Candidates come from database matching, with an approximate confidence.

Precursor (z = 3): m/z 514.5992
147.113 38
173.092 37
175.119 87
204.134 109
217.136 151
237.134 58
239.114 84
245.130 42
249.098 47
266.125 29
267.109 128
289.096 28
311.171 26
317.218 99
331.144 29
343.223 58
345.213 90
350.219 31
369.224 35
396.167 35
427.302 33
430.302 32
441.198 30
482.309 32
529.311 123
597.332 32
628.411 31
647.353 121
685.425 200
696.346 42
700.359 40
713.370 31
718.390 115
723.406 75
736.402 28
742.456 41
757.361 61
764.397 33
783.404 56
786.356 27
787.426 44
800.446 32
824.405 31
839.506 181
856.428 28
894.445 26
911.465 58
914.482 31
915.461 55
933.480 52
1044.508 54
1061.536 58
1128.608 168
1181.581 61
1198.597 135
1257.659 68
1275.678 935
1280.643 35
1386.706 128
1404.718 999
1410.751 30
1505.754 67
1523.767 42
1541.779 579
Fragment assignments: y1 = 147.113; y2 = 204.134; y3 = 317.218; y4 = 430.302; y6 = 647.353; y7 = 718.390; y9 = 933.480; y10 = 1061.536; y11 = 1198.597; y13 = 1410.751; b2 = 245.130; b6 = 696.346; b7 = 824.405; y9-H2O = 915.461; y10-NH3 = 1044.508; y11-NH3 = 1181.581; y12-NH3 = 1280.643; a2 = 217.136; prec = 1541.779
Best match: MLVHQSQAGC(+57.02)IIGK (prob. 90%)
Mods: carbamidomethylation on C10; Chemical formula: C65H112N20O19S2; Intensity explained: 29%; Cleavages seen: 12 of 13; Residues the ladder does not order: G9-C10

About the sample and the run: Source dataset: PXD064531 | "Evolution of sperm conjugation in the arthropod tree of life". Spermatostyles microdissected from seminal vesicles, sperm removed, solubilised in Laemmli buffer, separated by SDS-PAGE into 4 slices, in-gel trypsin digestion; nanoLC C18 90 min gradient on Orbitrap Fusion Lumos, data-dependent top-20 CID MS/MS. Conditions of this sample: organism: Lepyronia quadrangularis; material: spermatostyles (pooled from several males); extract: SDS-PAGE gel slice, in-gel tryptic digest; fraction: gel slice 3. The proteins had been digested by trypsin. The spectra were recorded on Orbitrap Fusion Lumos.